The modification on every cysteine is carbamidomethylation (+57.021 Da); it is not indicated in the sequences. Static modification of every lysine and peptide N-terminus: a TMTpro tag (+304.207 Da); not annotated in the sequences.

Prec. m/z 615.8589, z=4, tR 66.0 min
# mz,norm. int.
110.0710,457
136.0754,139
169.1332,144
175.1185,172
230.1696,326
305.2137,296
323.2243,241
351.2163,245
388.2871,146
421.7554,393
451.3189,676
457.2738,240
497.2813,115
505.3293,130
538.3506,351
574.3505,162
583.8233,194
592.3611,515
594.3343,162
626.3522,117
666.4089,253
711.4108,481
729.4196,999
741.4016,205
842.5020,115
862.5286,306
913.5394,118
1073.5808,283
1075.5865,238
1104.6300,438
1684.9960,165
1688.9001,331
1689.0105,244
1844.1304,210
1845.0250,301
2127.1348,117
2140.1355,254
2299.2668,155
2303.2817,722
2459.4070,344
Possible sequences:
1. VKELESSEDRLDK (0.60)
Precursor neutral mass: 2459.406 Da
Fragment annotation:
mz,ion
305.2137,whole tag
451.3189,y1
583.8233,y7^2+
Further peaks fit a co-eluting peptide: SLSHLAAPVQSK/3 at m/z 616.04, with b2 505.3293, y2 538.3506, b3 592.3611, y3 666.4089, b4 729.4196, b5 842.5020, y5 862.5286, b6 913.5394

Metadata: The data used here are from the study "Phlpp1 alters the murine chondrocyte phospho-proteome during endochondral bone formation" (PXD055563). Taxonomy: Mus musculus. Conditions of this sample: material: chondrocytes; extract: total protein (unenriched); fraction: 03. Protease: trypsin. Acquisition instrument: Orbitrap Fusion Lumos.